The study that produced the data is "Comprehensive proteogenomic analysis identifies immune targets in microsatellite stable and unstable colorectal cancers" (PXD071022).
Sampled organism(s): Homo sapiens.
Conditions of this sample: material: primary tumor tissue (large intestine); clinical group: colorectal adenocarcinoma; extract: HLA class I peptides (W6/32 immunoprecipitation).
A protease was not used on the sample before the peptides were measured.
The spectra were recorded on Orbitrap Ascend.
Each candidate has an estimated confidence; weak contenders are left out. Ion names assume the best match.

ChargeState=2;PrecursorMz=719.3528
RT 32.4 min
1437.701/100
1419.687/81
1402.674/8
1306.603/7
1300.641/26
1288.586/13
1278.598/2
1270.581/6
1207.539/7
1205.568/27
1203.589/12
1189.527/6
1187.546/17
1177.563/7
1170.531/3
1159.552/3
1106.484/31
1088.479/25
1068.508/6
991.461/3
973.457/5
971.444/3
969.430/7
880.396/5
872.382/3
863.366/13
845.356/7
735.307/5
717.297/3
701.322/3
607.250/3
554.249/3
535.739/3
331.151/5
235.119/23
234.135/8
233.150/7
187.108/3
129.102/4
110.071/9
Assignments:
y2 +TL 233.150
y10 1203.589
y11 +P 1300.641
b2 +HP 235.119
b5 +NEE 607.250
b6 +Q 735.307
b7 +Q 863.366
b8 +K 991.461
b9 +D 1106.484
b10 +V 1205.568
b11 +T 1306.603
b3-H2O 331.151
b6-H2O 717.297
b7-H2O 845.356
b8-H2O 973.457
b9-H2O 1088.479
b10-H2O 1187.546
b11-H2O 1288.586
a10 1177.563
precursor 1437.701
imm. H 110.071
Proposed peptides: {"HPNEEQQKDVTL": "99%"}
Modifications: none | Formula: C60H96N18O23 | Mass error: +1.0 ppm | Explained intensity: 68% | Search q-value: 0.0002 | Source protein: Fermitin family homolog 1 (FERMT1, Q9BQL6) | Residues: 20-31 | Measured neutral mass: 1436.691 Da | Order not fixed by the main ion series: N3-E5